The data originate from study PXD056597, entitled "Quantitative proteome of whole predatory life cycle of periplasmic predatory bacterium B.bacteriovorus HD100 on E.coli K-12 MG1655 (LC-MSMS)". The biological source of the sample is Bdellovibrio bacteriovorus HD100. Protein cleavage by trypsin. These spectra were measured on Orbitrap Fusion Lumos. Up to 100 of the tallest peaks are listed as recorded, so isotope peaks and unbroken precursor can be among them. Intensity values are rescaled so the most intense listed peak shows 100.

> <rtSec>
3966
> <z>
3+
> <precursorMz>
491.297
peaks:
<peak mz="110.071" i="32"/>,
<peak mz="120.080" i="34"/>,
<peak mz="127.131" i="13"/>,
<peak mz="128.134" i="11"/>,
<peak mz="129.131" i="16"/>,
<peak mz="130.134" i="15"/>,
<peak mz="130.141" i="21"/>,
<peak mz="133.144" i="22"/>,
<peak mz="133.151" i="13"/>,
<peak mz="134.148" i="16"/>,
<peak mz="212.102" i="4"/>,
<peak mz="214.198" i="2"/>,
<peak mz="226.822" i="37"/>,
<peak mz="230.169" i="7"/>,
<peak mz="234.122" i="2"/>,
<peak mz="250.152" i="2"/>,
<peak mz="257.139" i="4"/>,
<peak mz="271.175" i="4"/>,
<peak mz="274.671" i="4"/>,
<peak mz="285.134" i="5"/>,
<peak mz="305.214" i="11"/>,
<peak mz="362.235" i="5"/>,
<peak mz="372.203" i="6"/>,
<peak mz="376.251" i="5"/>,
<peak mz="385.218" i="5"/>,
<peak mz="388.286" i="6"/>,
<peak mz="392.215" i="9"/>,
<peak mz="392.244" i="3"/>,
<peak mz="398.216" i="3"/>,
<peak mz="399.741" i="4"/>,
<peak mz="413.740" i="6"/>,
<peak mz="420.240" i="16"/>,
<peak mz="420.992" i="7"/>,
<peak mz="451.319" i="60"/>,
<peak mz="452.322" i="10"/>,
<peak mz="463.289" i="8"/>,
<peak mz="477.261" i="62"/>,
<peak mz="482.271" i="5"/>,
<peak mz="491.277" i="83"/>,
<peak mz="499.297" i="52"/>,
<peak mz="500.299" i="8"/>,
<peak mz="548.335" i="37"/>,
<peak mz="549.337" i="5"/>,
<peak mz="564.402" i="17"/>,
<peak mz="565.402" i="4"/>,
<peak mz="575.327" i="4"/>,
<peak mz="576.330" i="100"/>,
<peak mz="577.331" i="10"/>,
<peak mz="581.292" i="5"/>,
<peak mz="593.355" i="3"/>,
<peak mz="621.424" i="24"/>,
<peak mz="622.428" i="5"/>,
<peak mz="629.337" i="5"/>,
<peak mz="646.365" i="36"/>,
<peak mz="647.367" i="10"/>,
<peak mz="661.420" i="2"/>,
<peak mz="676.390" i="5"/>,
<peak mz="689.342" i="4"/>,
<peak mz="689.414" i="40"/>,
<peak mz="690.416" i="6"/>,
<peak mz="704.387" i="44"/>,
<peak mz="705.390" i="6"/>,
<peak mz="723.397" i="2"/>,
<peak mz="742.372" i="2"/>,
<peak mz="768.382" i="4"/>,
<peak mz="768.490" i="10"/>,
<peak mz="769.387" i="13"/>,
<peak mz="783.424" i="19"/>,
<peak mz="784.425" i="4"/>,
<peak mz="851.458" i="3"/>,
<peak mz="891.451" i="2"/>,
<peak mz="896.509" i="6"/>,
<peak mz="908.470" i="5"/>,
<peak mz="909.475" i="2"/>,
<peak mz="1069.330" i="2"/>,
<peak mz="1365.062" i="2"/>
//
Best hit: (+304.21)-DGVQFGLK(+304.21)
Reliability: 99%
Runners-up: none close
PTMs: a TMTpro tag on the N-terminus and a TMTpro tag on K8
Calculated mass: 1470.8692 Da
Cleavages seen: 7 of 7
Source protein: NOL1/NOP2/Sun domain family member 4 (Bd1019, Q6MP46)
Protein's organism: Bdellovibrio bacteriovorus
Measured neutral mass: 1470.869 Da
Interpreted peaks:
120.080: imm F
127.131: reporter
128.134: reporter
129.131: reporter
130.134: reporter
130.141: reporter
133.144: reporter
133.151: reporter
134.148: reporter
305.214: whole tag
392.244: a1
420.240: b1
451.319: y1
452.322: y1 13C
477.261: b2
548.335: a3
549.337: a3 13C
564.402: y2
565.402: y2 13C
576.330: b3
577.331: b3 13C
621.424: y3
622.428: y3 13C
676.390: a4
704.387: b4
705.390: b4 13C
768.490: y4
851.458: b5
891.451: b6-NH3
908.470: b6
909.475: b6 13C
Likely also present: (+304.21)-DGVIHFPNIR (3+), giving y4 499.297, y5 646.365, b4 689.414, y6 783.424, y7 896.509